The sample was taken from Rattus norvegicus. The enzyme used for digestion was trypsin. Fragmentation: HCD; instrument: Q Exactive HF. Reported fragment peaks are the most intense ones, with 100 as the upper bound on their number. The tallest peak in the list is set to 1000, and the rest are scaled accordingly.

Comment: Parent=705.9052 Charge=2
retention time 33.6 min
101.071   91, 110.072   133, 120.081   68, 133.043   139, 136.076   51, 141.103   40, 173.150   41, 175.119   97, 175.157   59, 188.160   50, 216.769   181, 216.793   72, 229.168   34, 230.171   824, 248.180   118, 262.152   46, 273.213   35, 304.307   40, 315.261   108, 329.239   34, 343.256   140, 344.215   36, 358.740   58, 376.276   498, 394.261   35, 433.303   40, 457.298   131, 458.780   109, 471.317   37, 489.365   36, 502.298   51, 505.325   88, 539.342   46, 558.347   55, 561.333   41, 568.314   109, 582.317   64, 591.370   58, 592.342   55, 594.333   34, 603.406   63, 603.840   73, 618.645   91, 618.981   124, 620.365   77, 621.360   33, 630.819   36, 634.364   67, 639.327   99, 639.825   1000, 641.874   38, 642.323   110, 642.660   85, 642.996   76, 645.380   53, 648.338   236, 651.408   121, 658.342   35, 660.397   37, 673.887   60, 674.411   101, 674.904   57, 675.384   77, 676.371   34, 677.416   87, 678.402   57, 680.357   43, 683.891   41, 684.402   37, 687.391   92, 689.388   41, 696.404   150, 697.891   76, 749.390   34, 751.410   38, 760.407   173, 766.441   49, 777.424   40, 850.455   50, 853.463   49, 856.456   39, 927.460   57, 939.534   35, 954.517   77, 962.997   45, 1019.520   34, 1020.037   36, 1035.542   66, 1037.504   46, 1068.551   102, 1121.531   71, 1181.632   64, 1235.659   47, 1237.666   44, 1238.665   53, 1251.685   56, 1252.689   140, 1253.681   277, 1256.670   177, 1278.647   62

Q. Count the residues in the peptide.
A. A total of 8 residues.

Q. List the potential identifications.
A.
- [+229.1629]-LNTSDFQK[+229.1629] | secure, 99%

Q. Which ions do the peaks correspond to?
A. imm(Q) (101.07), imm(F) (120.08), whole tag (230.17), a1 (315.26), b1 (343.26), y1 (376.28), b2 (457.30), b3 (558.35), b4 (645.38), y3 (651.41), b5 (760.41), y4 (766.44), y5 (853.46), y6 (954.52), b7 (1035.54), y7 (1068.55)

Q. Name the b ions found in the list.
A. b1, b2, b3, b4, b5 and b7.

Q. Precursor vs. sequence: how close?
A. By calculation the m/z is 705.9033, which means an error of +2.7 ppm.